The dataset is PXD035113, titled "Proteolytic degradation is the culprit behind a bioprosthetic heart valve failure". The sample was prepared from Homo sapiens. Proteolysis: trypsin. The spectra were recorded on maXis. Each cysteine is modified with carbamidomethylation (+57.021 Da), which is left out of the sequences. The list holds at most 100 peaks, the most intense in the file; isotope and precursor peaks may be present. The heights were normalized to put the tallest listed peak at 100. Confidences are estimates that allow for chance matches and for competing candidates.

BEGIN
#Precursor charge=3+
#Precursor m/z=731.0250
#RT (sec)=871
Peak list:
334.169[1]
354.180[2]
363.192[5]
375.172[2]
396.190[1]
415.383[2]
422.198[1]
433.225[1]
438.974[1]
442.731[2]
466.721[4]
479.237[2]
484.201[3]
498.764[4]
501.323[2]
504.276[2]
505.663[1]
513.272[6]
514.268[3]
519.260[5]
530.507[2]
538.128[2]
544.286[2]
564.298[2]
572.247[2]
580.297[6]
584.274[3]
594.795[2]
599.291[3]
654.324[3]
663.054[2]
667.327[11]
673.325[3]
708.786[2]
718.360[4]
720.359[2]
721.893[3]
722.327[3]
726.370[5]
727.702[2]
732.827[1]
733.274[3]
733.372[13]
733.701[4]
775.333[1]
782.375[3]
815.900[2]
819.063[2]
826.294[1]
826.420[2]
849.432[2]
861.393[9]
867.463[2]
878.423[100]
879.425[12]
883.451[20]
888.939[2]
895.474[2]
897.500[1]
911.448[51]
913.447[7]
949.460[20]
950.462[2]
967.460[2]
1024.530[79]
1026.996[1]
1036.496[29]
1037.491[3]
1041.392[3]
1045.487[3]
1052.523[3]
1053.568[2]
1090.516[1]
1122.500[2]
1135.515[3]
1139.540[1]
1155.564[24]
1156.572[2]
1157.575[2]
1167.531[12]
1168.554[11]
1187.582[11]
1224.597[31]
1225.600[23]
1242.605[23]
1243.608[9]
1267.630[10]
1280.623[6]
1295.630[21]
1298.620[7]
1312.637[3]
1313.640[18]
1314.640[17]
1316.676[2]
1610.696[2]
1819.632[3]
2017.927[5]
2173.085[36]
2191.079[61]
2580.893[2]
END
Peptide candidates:
  TRHTASAWLMSAPNSGPHNR (confidence 99%)
Mods: none; Precursor mass error: +1.4 ppm; Organism: Homo sapiens; Neutral mass: 2190.053 Da; Stretches of unproven order: T1-R2, H3-S6, P13-N14, G16-R20
Peaks accounted for: 334.17 y6++, 354.18 b7-H2O++, 363.19 b7++, 466.72 y9-NH3++, 479.24 b4-NH3, 580.30 y5, 584.27 y11++, 654.32 b6, 667.33 y6, 861.39 y8-NH3, 878.42 y8, 879.43 y8 isotope, 883.45 a8, 911.45 b8, 949.46 y9, 950.46 y9 isotope, 967.46 y18++, 1024.53 b9, 1036.50 y10, 1037.49 y10 isotope, 1155.56 b10, 1156.57 b10 isotope, 1157.58 b10 2nd isotope, 1167.53 y11, 1224.60 b11-H2O, 1225.60 b11-H2O isotope, 1242.61 b11, 1243.61 b11 isotope, 1280.62 y12, 1295.63 b12-H2O, 1313.64 b12, 1314.64 b12 isotope